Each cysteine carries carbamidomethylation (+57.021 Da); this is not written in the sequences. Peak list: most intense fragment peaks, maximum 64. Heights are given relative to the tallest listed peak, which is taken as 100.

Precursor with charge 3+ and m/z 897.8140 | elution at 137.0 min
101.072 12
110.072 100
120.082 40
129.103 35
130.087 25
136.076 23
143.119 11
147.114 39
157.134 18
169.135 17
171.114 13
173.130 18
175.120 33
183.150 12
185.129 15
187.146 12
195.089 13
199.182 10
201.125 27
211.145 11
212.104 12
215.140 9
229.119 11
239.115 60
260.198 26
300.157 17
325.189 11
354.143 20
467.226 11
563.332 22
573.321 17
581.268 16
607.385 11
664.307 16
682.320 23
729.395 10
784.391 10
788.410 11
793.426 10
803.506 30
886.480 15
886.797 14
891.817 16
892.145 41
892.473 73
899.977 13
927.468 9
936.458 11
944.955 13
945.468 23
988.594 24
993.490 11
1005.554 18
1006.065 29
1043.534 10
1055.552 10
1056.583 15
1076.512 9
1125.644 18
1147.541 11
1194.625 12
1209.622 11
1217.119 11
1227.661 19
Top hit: HTDINTPLTTTSGNLHGQPVSFLLK (prob. 99%)
PTMs: none
Chemical formula: C119H191N33O38
Bond coverage: 13 of 24
From protein: Arginase-1 (ARG1, P05089)
Measured neutral mass: 2690.420 Da
Annotated peaks: [(101.07, "imm. Q"), (110.07, "imm. H"), (120.08, "imm. F"), (129.10, "y1-18"), (130.09, "y1-17"), (147.11, "y1"), (183.15, "PL-28 internal"), (187.15, "y3^2+"), (195.09, "HG internal"), (201.13, "DI-28 internal"), (211.15, "PL internal"), (215.14, "LT internal"), (229.12, "DI internal"), (239.12, "b2"), (260.20, "y2"), (325.19, "QPV internal"), (354.14, "b3"), (467.23, "b4"), (563.33, "y10^2+"), (581.27, "b5"), (607.39, "y5"), (664.31, "b6-18"), (682.32, "b6"), (803.51, "y7"), (891.82, "parent-18^3+"), (892.15, "parent-17^3+"), (892.47, "parent-17^3+ isotope"), (936.46, "b18-17^2+"), (944.96, "b18^2+"), (988.59, "y9"), (993.49, "b9"), (1005.55, "y19^2+"), (1125.64, "y10")]

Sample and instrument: Sample source (organism): Homo sapiens. Conditions of this sample: method: Q Exactive, LC-MS/MS. Frag. method: HCD.